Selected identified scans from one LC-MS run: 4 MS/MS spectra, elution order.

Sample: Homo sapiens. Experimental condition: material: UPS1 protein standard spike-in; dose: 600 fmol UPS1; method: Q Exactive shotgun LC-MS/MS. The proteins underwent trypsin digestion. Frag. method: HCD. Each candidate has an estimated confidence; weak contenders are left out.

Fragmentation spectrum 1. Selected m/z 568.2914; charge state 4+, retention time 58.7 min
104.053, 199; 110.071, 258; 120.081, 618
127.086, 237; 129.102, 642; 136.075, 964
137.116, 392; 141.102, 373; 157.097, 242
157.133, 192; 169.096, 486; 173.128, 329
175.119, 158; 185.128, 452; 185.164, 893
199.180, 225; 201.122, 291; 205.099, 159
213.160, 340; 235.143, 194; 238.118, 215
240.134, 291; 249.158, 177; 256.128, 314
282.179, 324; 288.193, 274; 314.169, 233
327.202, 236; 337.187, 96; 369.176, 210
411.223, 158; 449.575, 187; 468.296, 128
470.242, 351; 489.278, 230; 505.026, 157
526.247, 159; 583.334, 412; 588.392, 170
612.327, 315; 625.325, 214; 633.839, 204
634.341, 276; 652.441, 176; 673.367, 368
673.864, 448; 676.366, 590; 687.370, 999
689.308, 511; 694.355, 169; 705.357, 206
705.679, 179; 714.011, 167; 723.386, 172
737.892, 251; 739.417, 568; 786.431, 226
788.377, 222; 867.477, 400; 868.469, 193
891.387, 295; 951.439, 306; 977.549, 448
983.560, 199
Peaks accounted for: 175.119 -> y_1 +R, 470.242 -> y_4 +THG, 583.334 -> y_5 +L, 739.417 -> y_7 +GV, 867.477 -> y_8 +Q, 612.327 -> y_11++ +PMK, 705.357 -> y_20+++, 157.097 -> b_1 +[Carbamyl]-I, 977.549 -> y_9-H2O, 489.278 -> y_9-H2O++, 129.102 -> a_1, 104.053 -> imm(M), 110.071 -> imm(H), 120.081 -> imm(F)
Sequences that fit:
- [Carbamyl]-ISGGNDKQGFPMKQGVLTHGR 90%
Theoretical neutral mass: 2269.1386 Da
Mass error: -0.9 ppm
Bond coverage: 7 of 20
Residues the ladder does not order: S2-F10, P11-K13, G15-V16, T18-G20

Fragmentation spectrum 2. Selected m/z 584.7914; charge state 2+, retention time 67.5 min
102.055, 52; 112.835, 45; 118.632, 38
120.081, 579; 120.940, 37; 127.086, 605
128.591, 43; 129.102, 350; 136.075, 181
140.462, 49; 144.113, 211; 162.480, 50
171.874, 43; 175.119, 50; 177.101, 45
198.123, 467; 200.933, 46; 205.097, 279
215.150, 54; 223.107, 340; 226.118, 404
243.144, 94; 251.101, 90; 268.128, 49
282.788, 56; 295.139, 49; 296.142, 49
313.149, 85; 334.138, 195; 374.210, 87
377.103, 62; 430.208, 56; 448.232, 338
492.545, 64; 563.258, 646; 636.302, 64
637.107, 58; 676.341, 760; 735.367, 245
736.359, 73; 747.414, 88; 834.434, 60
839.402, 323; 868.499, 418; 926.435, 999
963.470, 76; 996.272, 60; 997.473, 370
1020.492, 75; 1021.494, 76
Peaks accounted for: 175.119 -> y_1 +R, 448.232 -> y_3 +C[Carbamidomethyl]I, 563.258 -> y_4 +D, 676.341 -> y_5 +L, 839.402 -> y_6 +Y, 926.435 -> y_7 +S, 997.473 -> y_8 +A, 243.144 -> b_2 +[Carbamyl]-KA, 226.118 -> b_2-NH3, 313.149 -> b_3-NH3, 144.113 -> a_1, 215.150 -> a_2, 223.107 -> int. SY-CO, 251.101 -> int. SY, 136.075 -> imm(Y)
Sequences that fit:
- [Carbamyl]-KASYLDC[Carbamidomethyl]IR 99%
Theoretical neutral mass: 1167.5706 Da
Mass error: -2.0 ppm
Bond coverage: 7 of 8
Residues the ladder does not order: C7-I8

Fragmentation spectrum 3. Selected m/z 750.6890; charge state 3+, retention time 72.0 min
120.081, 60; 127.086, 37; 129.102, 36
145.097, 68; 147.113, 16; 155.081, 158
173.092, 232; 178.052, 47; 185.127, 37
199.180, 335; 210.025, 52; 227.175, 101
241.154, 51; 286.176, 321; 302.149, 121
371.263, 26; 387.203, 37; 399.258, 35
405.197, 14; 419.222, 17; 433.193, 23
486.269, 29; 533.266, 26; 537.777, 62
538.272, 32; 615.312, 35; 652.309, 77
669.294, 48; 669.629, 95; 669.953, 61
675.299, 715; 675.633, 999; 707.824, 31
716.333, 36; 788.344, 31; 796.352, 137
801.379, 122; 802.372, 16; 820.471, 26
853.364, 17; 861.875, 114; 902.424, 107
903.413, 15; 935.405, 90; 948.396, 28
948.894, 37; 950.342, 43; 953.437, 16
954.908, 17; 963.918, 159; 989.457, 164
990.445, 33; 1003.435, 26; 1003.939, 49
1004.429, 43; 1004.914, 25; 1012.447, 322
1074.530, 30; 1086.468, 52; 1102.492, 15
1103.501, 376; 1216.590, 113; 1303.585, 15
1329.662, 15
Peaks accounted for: 147.113 -> y_1 +K, 419.222 -> y_5, 533.266 -> y_6 +N, 1074.530 -> y_10, 537.777 -> y_10++, 652.309 -> y_13++ +GGD, 716.333 -> y_14++ +Q, 796.352 -> y_15++ +C[Carbamidomethyl], 861.875 -> y_16++ +M, 935.405 -> y_17++ +F, 963.918 -> y_18++ +G, 1012.447 -> y_19++ +P, 675.299 -> y_19+++, 227.175 -> b_2 +II, 129.102 -> y_1-H2O, 173.092 -> y_4-NH3++, 707.824 -> y_14-NH3++, 853.364 -> y_16-NH3++, 954.908 -> y_18-H2O++, 1003.435 -> y_19-H2O++, 1003.939 -> y_19-NH3++, 801.379 -> b_7-H2O, 199.180 -> a_2, 302.149 -> int. PGF, 433.193 -> int. PGFM, 120.081 -> imm(F), 675.633 -> y_19+++ iso1
Sequences that fit:
- IIPGFMC[Carbamidomethyl]QGGDFTRHNGTGGK 99%
Theoretical neutral mass: 2249.0470 Da
Mass error: -0.8 ppm
Bond coverage: 11 of 20
Residues the ladder does not order: G9-D11, F12-H15, G17-G20

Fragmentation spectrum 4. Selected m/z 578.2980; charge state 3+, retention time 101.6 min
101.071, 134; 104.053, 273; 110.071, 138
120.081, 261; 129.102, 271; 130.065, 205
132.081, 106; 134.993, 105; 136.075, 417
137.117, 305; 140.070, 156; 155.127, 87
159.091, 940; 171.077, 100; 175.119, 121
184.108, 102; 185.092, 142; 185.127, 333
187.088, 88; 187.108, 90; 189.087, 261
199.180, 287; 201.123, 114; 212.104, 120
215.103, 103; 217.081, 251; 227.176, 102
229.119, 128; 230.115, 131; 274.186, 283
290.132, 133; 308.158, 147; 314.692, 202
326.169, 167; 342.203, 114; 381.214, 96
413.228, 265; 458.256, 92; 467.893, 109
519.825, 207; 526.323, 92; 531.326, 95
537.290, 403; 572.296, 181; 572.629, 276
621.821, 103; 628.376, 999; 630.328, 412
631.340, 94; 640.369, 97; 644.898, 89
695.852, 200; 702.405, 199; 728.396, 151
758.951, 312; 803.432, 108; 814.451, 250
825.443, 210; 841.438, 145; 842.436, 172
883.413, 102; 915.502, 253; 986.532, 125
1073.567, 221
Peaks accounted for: 175.119 -> y_1 +R, 274.186 -> y_2 +V, 531.326 -> y_4 +KE, 628.376 -> y_5 +P, 314.692 -> y_5++, 814.451 -> y_6 +W, 915.502 -> y_7 +T, 458.256 -> y_7++, 986.532 -> y_8 +A, 1073.567 -> y_9 +S, 537.290 -> y_9++, 630.328 -> y_10++ +W, 695.852 -> y_11++ +M, 230.115 -> b_2 +QT, 621.821 -> y_10-NH3++, 212.104 -> b_2-H2O, 326.169 -> b_3-NH3, 101.071 -> a_1, 572.296 -> p-H2O+++, 572.629 -> p-NH3+++, 201.123 -> int. EV-CO, 229.119 -> int. EV, 104.053 -> imm(M), 159.091 -> imm(W)
Sequences that fit:
- QTLMWSATWPKEVR 99%
Theoretical neutral mass: 1731.8767 Da
Mass error: -2.6 ppm
Bond coverage: 11 of 13
Residues the ladder does not order: Q1-T2, K11-E12